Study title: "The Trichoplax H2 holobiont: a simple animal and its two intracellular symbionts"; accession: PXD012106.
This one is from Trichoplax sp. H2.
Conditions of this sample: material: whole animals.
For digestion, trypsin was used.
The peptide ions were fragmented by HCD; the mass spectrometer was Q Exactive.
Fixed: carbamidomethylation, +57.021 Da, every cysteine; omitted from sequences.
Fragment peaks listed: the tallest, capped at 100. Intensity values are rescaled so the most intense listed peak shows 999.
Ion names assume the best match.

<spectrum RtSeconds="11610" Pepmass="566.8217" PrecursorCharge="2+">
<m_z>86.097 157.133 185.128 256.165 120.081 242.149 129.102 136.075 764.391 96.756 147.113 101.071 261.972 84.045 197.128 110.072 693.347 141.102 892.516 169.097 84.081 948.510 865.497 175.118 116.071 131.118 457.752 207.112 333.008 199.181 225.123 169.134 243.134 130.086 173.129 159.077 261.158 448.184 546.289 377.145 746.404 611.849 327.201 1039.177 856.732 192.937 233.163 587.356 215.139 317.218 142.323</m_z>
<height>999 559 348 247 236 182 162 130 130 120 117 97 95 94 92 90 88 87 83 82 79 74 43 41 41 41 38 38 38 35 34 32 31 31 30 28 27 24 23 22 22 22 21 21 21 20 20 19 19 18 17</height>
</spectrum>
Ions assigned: 147.113 [y(1)]; 317.218 [y(3)]; 546.289 [y(5)]; 764.391 [y(7)]; 948.510 [y(9)]; 185.128 [b(2)]; 256.165 [b(3)]; 587.356 [b(6)]; 129.102 [y(1)-H2O]; 130.086 [y(1)-NH3]; 157.133 [a(2)]; 377.145 [internal-FND]; 448.184 [internal-AFND]; 84.081 [immonium K-NH3]; 86.097 [immonium L/I]; 120.081 [immonium F]
Top hit: AIALAFNDAVK
Certainty: high
PTMs: none; Molecular formula: C52H85N13O15; Monoisotopic mass: 1131.6288 Da; Mass error: +0.0 ppm; Bond coverage: 6 of 10; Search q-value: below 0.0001; Protein: Urocanate hydratase (TRIADDRAFT_36098, B3S0X0)